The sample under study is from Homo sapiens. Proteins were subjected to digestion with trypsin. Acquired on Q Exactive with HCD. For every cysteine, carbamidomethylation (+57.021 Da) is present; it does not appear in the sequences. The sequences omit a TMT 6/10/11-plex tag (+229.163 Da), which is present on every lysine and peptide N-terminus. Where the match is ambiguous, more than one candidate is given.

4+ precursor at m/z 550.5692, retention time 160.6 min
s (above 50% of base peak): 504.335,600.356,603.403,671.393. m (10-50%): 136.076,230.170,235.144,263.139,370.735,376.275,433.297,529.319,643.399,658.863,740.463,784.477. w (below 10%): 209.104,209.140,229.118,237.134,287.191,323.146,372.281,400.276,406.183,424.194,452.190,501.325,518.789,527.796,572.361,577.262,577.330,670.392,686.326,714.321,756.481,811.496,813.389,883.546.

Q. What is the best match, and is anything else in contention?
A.
- GLEAALVYVENAHVAGK | 99%

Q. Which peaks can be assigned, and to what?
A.
136.076 Imm-Y
209.104 int. AH
209.140 int. HV-CO
229.118 int. VE
230.170 cleaved tag
235.144 int. VY-CO
237.134 int. HV
263.139 int. VY
287.191 b1
323.146 int. NAH
370.735 y5++
372.281 a2
376.275 y1
400.276 b2
433.297 y2
452.190 int. ENAH
501.325 a3
504.335 y3
518.789 y8-H2O++
527.796 y8++
529.319 b3
572.361 a4
577.330 y9++
600.356 b4
603.403 y4
643.399 a5
658.863 y10++
671.393 b5
740.463 y5
756.481 a6
784.477 b6
811.496 y6
883.546 b7

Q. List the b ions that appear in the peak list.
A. b1, b2, b3, b4, b5, b6 and b7.

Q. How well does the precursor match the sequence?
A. Calculated m/z 550.5689 implies an error of +0.5 ppm.